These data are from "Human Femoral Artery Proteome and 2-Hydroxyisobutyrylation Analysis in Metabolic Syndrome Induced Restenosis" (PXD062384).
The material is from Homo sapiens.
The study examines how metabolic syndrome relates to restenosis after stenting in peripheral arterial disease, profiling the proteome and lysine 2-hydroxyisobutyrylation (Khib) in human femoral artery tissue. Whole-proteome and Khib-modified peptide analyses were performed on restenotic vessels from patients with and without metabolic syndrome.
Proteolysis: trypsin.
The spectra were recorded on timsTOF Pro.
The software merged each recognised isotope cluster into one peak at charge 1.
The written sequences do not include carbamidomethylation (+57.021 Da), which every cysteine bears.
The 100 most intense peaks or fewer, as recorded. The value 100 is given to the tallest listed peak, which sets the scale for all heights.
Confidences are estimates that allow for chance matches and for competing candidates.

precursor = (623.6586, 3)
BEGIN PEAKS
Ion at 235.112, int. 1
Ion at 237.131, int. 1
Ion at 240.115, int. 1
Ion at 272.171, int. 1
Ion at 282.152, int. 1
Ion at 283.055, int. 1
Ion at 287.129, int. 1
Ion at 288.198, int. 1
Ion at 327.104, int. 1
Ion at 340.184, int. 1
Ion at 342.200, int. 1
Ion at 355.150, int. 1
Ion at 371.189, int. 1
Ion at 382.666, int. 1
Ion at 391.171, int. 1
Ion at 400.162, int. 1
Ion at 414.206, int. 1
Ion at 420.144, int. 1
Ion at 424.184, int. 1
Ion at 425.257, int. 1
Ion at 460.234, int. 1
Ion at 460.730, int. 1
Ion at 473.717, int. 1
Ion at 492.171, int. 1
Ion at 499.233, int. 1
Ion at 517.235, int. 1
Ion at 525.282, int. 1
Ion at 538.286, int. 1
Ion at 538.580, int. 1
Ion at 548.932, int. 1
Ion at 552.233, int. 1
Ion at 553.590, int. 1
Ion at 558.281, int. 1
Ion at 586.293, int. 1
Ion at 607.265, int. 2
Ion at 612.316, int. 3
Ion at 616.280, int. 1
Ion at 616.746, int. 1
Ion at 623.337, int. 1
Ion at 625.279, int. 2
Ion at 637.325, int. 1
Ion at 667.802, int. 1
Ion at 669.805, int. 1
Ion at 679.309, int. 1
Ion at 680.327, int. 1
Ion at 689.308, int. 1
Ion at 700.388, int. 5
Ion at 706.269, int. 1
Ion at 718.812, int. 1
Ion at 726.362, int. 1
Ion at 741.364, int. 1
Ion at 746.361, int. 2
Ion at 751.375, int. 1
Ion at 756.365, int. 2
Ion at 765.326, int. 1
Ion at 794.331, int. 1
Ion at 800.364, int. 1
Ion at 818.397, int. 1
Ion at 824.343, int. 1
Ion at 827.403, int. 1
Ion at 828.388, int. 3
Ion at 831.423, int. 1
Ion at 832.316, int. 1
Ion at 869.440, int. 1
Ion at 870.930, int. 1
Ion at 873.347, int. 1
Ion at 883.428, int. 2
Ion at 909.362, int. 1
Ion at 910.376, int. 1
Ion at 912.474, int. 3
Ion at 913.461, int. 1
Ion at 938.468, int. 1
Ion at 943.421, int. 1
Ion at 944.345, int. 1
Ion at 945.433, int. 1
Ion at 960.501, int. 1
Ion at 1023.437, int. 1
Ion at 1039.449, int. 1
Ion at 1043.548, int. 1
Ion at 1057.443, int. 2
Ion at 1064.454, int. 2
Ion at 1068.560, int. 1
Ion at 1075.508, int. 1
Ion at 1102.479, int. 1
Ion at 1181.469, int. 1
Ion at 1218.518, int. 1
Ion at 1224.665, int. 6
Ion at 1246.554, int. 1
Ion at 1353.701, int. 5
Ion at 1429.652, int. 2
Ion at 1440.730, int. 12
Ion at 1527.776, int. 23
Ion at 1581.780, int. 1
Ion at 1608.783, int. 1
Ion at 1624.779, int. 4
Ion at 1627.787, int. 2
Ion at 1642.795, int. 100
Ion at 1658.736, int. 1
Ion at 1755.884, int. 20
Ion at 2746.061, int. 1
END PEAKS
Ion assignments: y3 425.26, y6 700.39, y8 912.47, y9 1068.56, y11 1224.67, y12 1353.70, y13 1440.73, y14 1527.78, y15 1642.80, y16 1755.88, b3 342.20, b15 1581.78, y15-H2O 1624.78, y16-H2O++ 869.44, internal-PDGFAH 625.28
Peptide: LIDSSEGVRPDGFAHIR (very high, 99%)
Mods: none
Formula: C81H129N25O26
Bonds covered: 11 of 16
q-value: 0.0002
From protein: Collagen alpha-3(VI) chain (COL6A3, P12111)
Protein's organism: Homo sapiens
Observed mass: 1867.954 Da
Termini: one end was not made by the enzyme